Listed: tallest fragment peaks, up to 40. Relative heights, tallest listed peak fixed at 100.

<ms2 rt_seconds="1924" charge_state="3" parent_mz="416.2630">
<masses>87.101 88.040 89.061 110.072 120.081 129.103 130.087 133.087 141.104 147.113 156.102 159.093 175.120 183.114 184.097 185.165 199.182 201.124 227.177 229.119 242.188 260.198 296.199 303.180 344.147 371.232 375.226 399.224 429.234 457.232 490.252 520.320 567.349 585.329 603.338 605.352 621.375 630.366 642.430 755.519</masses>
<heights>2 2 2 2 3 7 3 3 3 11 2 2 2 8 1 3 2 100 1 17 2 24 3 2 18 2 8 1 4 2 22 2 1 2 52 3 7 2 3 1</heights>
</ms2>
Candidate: LGPSHILIIAGR
Assignment confidence: 90%
PTMs: none | Formula: C57H99N17O14 | Monoisotopic mass: 1245.7557 Da | Precursor error: +9.2 ppm | Explained intensity: 4% | Backbone bonds with an ion: 5 of 11 | Protein: Solute carrier family 2, facilitated glucose transporter member 2 (SLC2A2, P11168) | Protein's organism: Homo sapiens
Matched peaks: 175.120 = y1 | 303.180 = y3 | 642.430 = y6 | 755.519 = y7 | 567.349 = y11++ | 605.352 = b6 | 110.072 = imm H

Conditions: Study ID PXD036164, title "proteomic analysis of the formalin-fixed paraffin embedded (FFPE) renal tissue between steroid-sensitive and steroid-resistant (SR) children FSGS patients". The biological material was derived from Homo sapiens. Recorded for this sample: material: kidney biopsy, formalin-fixed paraffin-embedded; clinical group: focal segmental glomerulosclerosis (children). Proteins were subjected to digestion with trypsin. Precursors were fragmented using HCD; instrument: Q Exactive HF.